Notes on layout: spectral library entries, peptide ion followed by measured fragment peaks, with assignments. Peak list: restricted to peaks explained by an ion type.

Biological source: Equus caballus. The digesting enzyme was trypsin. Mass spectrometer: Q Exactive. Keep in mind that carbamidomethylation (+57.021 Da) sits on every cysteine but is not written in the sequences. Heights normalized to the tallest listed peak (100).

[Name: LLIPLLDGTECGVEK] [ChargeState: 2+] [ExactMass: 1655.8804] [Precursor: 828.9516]
m/z	Intensity	Annotation
227.175	100	b2
199.180	94	a2
183.149	86	IP-28 internal
211.144	70	IP internal
129.102	54	y1-18
994.413	32	y9
1107.499	32	y10
879.388	32	y8
1317.636	28	y12
592.275	22	y5
439.256	20	PLLD internal
147.113	17	y1
1220.583	14	y11
324.228	13	LIP internal
432.245	11	y4
659.319	11	y12^2
258.145	9	y2-18
276.155	8	y2
157.097	7	GV internal
317.128	7	CGV internal
130.086	7	y1-17
721.319	6	y6
229.118	4	LD internal
Probability: 0.99

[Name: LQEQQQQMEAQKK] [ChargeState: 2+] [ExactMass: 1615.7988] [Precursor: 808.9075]
m/z	Intensity	Annotation
242.150	100	b2
129.102	68	y1-18
240.098	46	QE-18 internal
225.123	41	b2-17
275.207	34	y2
258.108	34	QE internal
603.345	33	y5
257.124	30	QQ internal
102.055	30	imm. E
474.302	30	y4
101.071	28	imm. Q
734.384	27	y6
371.192	25	b3
1375.650	24	y11
973.479	24	y8-17
Probability: 0.99

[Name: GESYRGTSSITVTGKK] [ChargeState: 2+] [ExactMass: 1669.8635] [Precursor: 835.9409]
m/z	Intensity	Annotation
129.102	100	y1-18
186.124	26	GK internal
433.277	16	y4
147.113	16	y1
1210.606	15	a12
1139.533	11	b11
1238.605	11	b12
287.171	10	TGK internal
332.229	10	y3
130.086	10	y1-17
1396.670	10	b14
827.432	9	prec-17^2
275.208	8	y2
1010.489	8	a10
1038.486	7	b10
1311.653	7	a13
1121.523	7	b11-18
925.398	6	b9
826.935	6	prec-18^2
1339.651	6	b13
532.345	6	y5
1111.536	5	a11
1368.676	5	a14
187.071	4	b2
136.076	4	imm. Y
633.393	4	y6
593.268	4	b5
570.269	4	b11^2
173.128	4	SI-28 internal
201.123	4	SI internal
1524.767	4	b15
Probability: 0.99

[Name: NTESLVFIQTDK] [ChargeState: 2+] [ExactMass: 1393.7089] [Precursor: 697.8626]
m/z	Intensity	Annotation
216.098	100	b2
188.103	83	a2
751.398	70	y6
363.187	59	y3
491.246	50	y4
199.071	48	b2-17
198.087	47	b2-18
850.466	47	y7
604.330	42	y5
474.218	42	y4-17
102.055	39	imm. E
147.113	36	y1
327.130	35	b3-18
300.192	32	SLV internal
414.162	32	b4-18
129.102	31	y1-18
247.144	30	VF internal
473.235	29	y4-18
120.081	28	imm. F
1050.581	26	y9
345.140	26	b3
262.140	24	y2
300.119	22	TES-18 internal
201.123	22	SL internal
233.165	22	FI-28 internal
101.071	18	imm. Q
231.098	18	TE internal
389.218	17	FIQ internal
130.086	17	y1-17
360.227	16	LVF internal
328.113	16	b3-17
242.150	16	IQ internal
213.087	16	TE-18 internal
963.552	15	y8
261.159	15	FI internal
447.260	15	SLVF internal
203.103	14	TE-28 internal
217.082	13	ES internal
212.103	12	QT-18 internal
173.128	12	SL-28 internal
1179.623	11	y10
415.143	11	b4-17
219.149	10	VF-28 internal
318.129	10	TES internal
432.172	9	b4
230.113	9	QT internal
527.246	8	b5-18
Probability: 0.99